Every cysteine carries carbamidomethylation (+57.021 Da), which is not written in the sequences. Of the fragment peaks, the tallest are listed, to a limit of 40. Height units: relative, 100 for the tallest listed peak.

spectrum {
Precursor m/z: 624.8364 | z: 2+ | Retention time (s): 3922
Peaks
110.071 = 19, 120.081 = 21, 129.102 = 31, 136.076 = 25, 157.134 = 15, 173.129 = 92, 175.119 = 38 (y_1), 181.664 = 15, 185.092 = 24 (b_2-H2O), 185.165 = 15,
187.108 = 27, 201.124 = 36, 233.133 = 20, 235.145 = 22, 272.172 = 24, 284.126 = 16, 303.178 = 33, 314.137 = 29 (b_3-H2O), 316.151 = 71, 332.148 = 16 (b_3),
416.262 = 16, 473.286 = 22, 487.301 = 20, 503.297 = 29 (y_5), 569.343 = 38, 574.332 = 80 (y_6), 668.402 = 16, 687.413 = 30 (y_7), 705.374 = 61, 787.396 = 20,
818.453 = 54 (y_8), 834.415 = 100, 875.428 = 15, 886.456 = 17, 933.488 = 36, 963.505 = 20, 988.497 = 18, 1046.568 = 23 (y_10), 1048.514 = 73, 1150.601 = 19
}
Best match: TTEVMLAGATVR (prob. 0.99)
Formula: C52H93N15O18S | Theoretical neutral mass: 1247.6544 Da | Error: +3.1 ppm | Explained intensity: 25% | Species: Mycobacterium tuberculosis | Stretches of unproven order: G8-V11
Likely also present: SLDVEMTAVQR, 2+, precursor 624.82. Ions: b_2 201.124, y_2 303.178, b_3 316.151, y_4 473.286, y_6 705.374, y_7 834.415, y_8 933.488, y_9 1048.514

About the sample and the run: The sample was taken from Mycobacterium tuberculosis H37Rv. Proteolytic enzyme: trypsin. Analysis was carried out on Orbitrap Eclipse.